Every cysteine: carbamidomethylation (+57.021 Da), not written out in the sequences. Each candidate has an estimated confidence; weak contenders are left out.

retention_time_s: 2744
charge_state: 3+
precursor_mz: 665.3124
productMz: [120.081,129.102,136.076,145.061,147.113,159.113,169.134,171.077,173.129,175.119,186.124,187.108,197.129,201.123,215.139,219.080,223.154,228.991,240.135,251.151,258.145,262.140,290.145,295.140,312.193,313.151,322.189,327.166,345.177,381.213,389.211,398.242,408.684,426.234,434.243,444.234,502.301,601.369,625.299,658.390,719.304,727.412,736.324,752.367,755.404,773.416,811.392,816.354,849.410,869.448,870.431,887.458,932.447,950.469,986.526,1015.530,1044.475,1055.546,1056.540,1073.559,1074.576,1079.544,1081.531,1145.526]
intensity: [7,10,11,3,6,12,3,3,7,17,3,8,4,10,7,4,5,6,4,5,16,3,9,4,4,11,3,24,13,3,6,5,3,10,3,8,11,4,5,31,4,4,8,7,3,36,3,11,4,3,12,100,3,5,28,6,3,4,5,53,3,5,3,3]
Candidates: {"KYDSNQITVEPM(ox)DYFK": "90%"}
Mods: oxidation on M12 | Monoisotopic mass: 1992.9139 Da | Error: +0.7 ppm | Explained intensity: 13% | Residues whose order the peaks leave open: K1-Q6, V9-E10, M12-F15
Assignments:
120.081,immonium F
129.102,y1-H2O
136.076,immonium Y
147.113,y1
408.684,y6(2+)
719.304,y5
736.324,b6
816.354,y6
849.410,b7
932.447,b8-H2O
950.469,b8
1044.475,y8
1145.526,y9

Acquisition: Conditions of this sample: organism: Metallosphaera javensis and Candidatus Micrarchaeota ARM-1; material: whole cells; treatment: co-culture with symbiont ARM-1. Digestion: trypsin. Spectra were acquired by HCD fragmentation; the instrument was Orbitrap Exploris 480.